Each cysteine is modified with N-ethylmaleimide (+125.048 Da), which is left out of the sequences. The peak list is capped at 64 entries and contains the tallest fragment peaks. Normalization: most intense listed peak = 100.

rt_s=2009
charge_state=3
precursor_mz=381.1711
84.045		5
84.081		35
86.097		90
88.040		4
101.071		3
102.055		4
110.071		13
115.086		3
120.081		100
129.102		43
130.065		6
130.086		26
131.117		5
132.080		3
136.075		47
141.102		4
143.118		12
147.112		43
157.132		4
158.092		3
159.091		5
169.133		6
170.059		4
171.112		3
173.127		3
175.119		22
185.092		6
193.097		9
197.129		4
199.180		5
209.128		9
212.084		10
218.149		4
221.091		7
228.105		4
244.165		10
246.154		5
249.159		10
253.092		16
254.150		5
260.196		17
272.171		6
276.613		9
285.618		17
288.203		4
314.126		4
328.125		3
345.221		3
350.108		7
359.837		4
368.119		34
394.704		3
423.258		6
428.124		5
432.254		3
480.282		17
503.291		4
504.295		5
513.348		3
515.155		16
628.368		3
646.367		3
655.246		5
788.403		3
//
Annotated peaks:
- 120.081: F immonium
- 86.097: L/I immonium
- 136.075: Y immonium
- 147.112: y1
- 129.102: y1-H2O
- 84.081: K-NH3 immonium
- 368.119: b3
- 130.086: y1-NH3
- 260.196: y2
- 480.282: y4
- 253.092: b2
- 515.155: b4
- 110.071: H immonium
- 193.097: int. GY-CO
- 221.091: int. GY
- 350.108: b3-H2O
- 423.258: y3
- 655.246: b6-CH4SO
- 359.837: prec-CH4SO 3+
- 88.040: a1
Peptide matches: {"DHDM[+15.9949]FGYIK": "confident"}
Modifications: oxidation on M4; Elemental formula: C51H72N12O16S; Calculated mass: 1140.4910 Da; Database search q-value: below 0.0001; Neutral mass: 1140.491 Da; Order not shown by the fragments: D1-H2

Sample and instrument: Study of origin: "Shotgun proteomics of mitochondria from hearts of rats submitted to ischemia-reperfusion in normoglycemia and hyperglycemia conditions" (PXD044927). Material from Rattus norvegicus was analysed. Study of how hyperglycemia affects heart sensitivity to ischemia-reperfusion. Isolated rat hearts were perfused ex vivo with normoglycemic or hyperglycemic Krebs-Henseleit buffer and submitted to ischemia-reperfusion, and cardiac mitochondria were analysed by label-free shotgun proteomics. The sample: material: cardiac mitochondria; treatment: ex vivo ischemia-reperfusion; medium: hyperglycemic Krebs-Henseleit buffer. Protease: trypsin. Mass spectrometer used: Q Exactive HF.